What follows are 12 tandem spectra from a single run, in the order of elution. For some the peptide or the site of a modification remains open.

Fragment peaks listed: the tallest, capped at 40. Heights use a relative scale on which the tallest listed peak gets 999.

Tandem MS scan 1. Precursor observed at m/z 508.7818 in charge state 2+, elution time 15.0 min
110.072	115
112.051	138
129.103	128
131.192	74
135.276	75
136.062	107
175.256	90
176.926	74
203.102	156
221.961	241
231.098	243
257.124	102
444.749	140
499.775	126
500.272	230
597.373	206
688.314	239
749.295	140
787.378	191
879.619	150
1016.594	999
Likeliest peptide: no peptide assigned

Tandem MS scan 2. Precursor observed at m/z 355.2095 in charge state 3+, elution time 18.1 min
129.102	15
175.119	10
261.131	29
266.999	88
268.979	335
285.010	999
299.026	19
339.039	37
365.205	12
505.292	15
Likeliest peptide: no reliable match

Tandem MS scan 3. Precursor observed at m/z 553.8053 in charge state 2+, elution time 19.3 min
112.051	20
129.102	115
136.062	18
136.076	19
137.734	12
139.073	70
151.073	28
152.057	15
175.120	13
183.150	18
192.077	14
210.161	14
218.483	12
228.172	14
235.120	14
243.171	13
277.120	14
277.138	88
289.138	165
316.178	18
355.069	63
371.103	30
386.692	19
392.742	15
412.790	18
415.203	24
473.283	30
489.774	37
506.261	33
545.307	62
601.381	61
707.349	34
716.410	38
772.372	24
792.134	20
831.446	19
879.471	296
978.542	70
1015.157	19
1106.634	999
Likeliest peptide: unknown
Some peaks fit a peptide that may have been co-isolated: KVYDKAINR, charge 2, m/z 553.82; its peaks: 175.120 y1, 228.172 b2, 473.283 y4, 506.261 b4, 601.381 y5, 716.410 y6, 879.471 y7, 978.542 y8

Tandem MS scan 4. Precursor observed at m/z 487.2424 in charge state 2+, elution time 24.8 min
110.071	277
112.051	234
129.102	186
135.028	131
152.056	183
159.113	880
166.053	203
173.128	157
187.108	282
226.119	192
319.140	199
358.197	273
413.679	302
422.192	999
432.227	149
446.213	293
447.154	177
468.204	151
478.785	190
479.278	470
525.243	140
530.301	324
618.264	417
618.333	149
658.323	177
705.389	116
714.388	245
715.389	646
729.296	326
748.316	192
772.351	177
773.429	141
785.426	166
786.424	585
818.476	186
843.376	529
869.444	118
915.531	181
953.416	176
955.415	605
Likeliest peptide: no reliable match

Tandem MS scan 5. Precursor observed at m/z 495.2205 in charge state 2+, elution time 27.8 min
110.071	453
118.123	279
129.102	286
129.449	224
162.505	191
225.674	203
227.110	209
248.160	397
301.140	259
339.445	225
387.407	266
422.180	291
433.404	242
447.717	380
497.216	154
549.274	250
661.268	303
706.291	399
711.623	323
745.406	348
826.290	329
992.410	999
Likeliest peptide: unidentified

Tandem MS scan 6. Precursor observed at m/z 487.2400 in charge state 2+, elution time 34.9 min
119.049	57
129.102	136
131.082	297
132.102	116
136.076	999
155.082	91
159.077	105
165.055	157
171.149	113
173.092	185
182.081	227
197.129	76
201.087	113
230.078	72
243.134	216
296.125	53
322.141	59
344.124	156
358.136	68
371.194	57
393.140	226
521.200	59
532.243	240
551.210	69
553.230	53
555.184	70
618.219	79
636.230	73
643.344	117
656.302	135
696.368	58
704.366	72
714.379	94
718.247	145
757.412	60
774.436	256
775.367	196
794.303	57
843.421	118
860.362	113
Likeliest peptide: unknown

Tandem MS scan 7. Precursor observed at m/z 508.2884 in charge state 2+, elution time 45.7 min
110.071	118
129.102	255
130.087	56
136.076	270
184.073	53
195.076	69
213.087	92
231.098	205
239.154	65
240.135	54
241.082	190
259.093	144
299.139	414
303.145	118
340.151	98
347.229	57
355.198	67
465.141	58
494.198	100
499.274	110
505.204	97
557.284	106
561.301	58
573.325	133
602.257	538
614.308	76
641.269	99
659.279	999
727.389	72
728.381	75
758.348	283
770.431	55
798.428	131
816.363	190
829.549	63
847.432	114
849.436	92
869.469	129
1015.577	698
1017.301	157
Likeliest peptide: RVWDGIAAK (very likely, 90%)
Calculated monoisotopic mass: 1014.5611 Da
Share of listed intensity explained: 31%
Backbone bonds with an ion: 5 of 8
Taxon: Homo sapiens
Annotated peaks: 1015.577 p, 299.139 b5-17^2+, 129.102 y1-18, 798.428 b7, 869.469 b8, 557.284 b4, 614.308 b5, 727.389 b6, 355.198 b6-18^2+, 239.154 b2-17, 130.087 y1-17, 770.431 a7
Further peaks fit a co-eluting peptide: EEVGPSDHF, charge 2, m/z 508.72; its peaks: 259.093 b2, 303.145 y2, 505.204 y4, 602.257 y5, 659.279 y6, 758.348 y7

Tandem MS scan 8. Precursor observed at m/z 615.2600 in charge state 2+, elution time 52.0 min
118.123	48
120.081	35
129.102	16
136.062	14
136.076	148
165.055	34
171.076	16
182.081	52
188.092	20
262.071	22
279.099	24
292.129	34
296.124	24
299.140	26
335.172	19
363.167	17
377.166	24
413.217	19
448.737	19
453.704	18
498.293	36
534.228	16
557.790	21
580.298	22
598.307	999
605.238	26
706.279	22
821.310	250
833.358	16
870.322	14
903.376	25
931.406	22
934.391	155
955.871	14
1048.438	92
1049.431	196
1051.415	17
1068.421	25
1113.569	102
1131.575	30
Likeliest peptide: SESRDMDLNY (very likely, 90%)
Calculated monoisotopic mass: 1228.5030 Da
Share of listed intensity explained: 28%
Backbone bonds with an ion: 4 of 9
Taxon: Homo sapiens
Annotated peaks: 821.310 b7, 934.391 b8, 136.076 immonium Y, 1048.438 b9, 182.081 y1, 279.099 y2-17, 296.124 y2, 706.279 b6

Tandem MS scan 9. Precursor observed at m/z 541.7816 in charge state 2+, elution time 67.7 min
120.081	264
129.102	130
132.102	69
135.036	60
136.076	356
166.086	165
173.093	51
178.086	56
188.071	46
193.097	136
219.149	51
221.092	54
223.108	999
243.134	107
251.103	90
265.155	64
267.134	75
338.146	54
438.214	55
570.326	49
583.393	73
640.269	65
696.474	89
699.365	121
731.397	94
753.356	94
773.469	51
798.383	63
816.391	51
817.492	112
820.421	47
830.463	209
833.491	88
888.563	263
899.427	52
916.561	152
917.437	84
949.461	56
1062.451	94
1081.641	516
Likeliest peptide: no confident match

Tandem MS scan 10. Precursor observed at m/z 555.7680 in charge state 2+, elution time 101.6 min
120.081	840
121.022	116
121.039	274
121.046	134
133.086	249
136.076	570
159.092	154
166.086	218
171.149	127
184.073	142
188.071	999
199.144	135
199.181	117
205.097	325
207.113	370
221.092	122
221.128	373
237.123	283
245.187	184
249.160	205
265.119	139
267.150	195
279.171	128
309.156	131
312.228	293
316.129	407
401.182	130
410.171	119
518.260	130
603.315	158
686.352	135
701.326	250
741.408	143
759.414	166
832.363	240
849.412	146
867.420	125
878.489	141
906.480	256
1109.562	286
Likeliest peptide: TFTDHVMLF (toss-up, 40%)
Annotated peaks: 120.081 immonium F, 221.128 a2, 701.326 b6, 832.363 b7, 166.086 y1, 279.171 y2

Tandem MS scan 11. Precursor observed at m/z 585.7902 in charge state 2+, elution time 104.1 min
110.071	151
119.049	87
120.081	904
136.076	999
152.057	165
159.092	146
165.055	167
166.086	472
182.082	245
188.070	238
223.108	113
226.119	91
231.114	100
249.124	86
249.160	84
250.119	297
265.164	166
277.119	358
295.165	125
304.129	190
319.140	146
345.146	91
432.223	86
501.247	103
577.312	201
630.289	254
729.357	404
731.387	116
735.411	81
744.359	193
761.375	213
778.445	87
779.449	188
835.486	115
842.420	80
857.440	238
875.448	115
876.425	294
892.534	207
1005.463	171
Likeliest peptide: no peptide assigned

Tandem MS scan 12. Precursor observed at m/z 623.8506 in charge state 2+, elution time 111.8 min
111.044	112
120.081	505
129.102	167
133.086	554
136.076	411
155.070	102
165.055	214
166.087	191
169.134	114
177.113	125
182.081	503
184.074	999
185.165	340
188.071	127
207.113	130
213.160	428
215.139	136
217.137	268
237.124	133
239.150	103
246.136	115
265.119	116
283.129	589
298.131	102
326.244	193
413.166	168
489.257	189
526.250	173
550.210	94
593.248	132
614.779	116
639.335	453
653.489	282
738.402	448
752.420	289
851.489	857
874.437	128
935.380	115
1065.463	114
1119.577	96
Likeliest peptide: IPEGEILVITY (near certain, 99%)
Calculated monoisotopic mass: 1245.6857 Da
Share of listed intensity explained: 36%
Backbone bonds with an ion: 6 of 10
Taxon: Homo sapiens
Annotated peaks: 851.489 b8, 283.129 y2, 182.081 y1, 639.335 b6, 136.076 immonium Y, 752.420 b7, 326.244 ILV internal, 526.250 b5, 413.166 PEGE internal, 265.119 y2-18

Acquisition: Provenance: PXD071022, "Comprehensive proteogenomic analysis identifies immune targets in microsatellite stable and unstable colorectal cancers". Sample species: Homo sapiens. Sample details: material: primary tumor tissue (sigmoid colon); clinical group: colon adenocarcinoma; extract: HLA class I peptides (W6/32 immunoprecipitation). The spectra come from peptides that were not subjected to protease digestion. The measurements were made on Orbitrap Ascend.